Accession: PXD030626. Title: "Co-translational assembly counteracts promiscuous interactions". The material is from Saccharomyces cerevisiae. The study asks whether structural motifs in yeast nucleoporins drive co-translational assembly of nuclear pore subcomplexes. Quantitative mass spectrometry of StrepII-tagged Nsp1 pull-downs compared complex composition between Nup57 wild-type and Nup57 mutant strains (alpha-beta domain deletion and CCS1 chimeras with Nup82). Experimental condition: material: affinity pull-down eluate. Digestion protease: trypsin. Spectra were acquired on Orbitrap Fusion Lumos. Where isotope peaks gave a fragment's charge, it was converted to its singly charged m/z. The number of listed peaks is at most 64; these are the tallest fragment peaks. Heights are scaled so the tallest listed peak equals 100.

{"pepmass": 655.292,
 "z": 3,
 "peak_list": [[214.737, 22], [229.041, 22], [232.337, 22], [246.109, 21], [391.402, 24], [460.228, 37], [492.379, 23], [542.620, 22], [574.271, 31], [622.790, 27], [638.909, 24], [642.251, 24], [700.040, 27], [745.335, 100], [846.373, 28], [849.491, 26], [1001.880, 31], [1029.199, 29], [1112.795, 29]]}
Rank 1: ASNSSVHSFSSQGNNNGGGR
Probability: 0.60
Also possible: something else (0.40)
Neutral mass: 1962.854 Da
Marked peaks:
* 460.228 = y(5)
* 574.271 = y(6)
* 745.335 = y(8)
* 846.373 = y(17)^2